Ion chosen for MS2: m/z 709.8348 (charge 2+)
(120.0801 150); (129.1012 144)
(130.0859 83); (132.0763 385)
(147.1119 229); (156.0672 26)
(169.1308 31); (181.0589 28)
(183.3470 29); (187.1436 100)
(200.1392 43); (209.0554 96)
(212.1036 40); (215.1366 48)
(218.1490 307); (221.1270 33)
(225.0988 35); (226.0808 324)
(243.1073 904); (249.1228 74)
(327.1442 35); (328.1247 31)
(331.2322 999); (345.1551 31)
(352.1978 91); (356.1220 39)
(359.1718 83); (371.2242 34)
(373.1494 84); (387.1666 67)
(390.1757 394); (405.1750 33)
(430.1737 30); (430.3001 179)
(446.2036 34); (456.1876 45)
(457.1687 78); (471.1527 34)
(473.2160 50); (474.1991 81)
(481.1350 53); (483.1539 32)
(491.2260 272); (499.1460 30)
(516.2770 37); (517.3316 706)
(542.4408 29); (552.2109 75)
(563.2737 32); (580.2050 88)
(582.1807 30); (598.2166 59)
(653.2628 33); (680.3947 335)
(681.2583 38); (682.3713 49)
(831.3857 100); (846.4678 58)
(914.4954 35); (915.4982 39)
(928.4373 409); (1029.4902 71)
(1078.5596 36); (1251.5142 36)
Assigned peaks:
mz,ion
147.11,y1
218.15,y2
331.23,y3
430.30,y4
517.33,y5
680.39,y6
831.39,y7
928.44,y8
1029.49,y9
243.11,b2
390.18,b3
491.23,b4
129.10,y1-H2O
130.09,y1-NH3
200.14,y2-H2O
225.10,b2-H2O
226.08,b2-NH3
373.15,b3-NH3
473.22,b4-H2O
474.20,b4-NH3
221.13,int FT-CO
249.12,int FT
371.22,int SVLA
499.15,int PC(triox)YS
598.22,int PC(triox)YSV
120.08,Imm-F
Likeliest peptide: NQFTPC(triox)YSVLAK
Est. probability: 90%
Modified residues: trioxidation on C6
Formula: C62H95N15O21S
Intensity explained: 74%
Protein: Vitellogenin-6 (vit-6, P18948)
Protein positions: 1359-1370
Taxon: Caenorhabditis elegans
Precursor neutral mass: 1417.655 Da

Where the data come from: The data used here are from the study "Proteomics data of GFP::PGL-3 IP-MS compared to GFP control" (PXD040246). Organism(s): Caenorhabditis elegans. Sample details: material: embryos; treatment: heat stress (26 °C); extract: GFP-Trap immunoprecipitation. Cleavage enzyme: trypsin. Setup: Orbitrap Exploris 480, HCD.